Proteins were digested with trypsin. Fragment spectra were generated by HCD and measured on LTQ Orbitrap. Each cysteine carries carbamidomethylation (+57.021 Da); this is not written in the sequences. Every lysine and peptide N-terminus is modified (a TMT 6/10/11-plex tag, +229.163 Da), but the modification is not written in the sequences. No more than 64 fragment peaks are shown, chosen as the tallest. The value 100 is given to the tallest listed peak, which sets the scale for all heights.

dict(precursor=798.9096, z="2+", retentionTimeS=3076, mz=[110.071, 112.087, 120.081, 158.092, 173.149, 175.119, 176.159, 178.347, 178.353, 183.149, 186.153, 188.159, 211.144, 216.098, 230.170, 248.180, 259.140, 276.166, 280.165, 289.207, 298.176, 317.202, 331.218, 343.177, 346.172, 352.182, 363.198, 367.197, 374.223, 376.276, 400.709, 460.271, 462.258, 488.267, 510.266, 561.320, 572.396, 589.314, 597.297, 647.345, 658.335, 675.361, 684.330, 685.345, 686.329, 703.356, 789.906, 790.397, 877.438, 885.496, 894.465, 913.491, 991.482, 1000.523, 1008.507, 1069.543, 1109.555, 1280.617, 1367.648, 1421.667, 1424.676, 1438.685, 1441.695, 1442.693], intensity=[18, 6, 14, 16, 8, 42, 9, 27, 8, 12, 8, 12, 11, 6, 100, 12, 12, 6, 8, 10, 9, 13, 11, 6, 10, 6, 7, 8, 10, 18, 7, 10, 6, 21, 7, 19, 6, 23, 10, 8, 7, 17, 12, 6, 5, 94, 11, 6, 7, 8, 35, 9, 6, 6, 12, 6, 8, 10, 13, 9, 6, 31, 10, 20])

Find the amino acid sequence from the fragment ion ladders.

The 2+ precursor ion, m/z 798.9096, has neutral mass 1595.805 Da.

The y series goes from the C-terminus, and its starting value is water plus a proton (19.018):
y1 175.119: +156.101 = R
y2 276.166: +101.047 = T
y3 363.198: +87.032 = S
y4 510.266: +147.068 = F
y5 597.297: +87.031 = S
y6 684.330: +87.033 = S
y8 894.465: +210.135 = maybe L/I + P; order not shown
y9 1008.507: +114.042 = N
y10 1109.555: +101.048 = T
y12 1280.617: +171.062 = maybe G + N; order not shown
Final y -> MH+: 316.19 = S with the terminal +229.16

Series: b; read from: N-terminus; start: a proton (1.007):
b1 317.202: +316.195 = S with the terminal +229.16
b2 374.223: +57.021 = G
b3 488.267: +114.044 = N
b4 589.314: +101.047 = T
b5 703.356: +114.042 = N
b7 913.491: +210.135 = maybe L/I + P; order not shown
b8 1000.523: +87.032 = S

So far the sequence reads SGNTN<gap 210.135>SSFSTR, with masses in place of the unread parts.

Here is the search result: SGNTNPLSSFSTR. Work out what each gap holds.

PL accounts for the 210.135 gap (calc. 210.137).
Whole peptide: calculated 1595.811 Da, measured 1595.805.

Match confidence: 99%
Explained peaks: Imm-R-NH3 (112.087); Imm-F (120.081); y1-NH3 (158.092); y1 (175.119); internal PL-CO (183.149); internal PL (211.144); internal NT (216.098); whole tag (230.170); y2-NH3 (259.140); y2 (276.166); internal PLS-H2O (280.165); a1 (289.207); internal PLS (298.176); b1 (317.202); y3-NH3 (346.172); y3 (363.198); b2 (374.223); a3 (460.271); b3 (488.267); y4 (510.266); a4 (561.320); b4 (589.314); y5 (597.297); a5 (675.361); y6 (684.330); b5-H2O (685.345); b5-NH3 (686.329); b5 (703.356); p-H2O 2+ (789.906); p-NH3 2+ (790.397); y8-NH3 (877.438); a7 (885.496); y8 (894.465); b7 (913.491); y9-NH3 (991.482); b8 (1000.523); y9 (1008.507); b9-H2O (1069.543); y10 (1109.555); y12 (1280.617)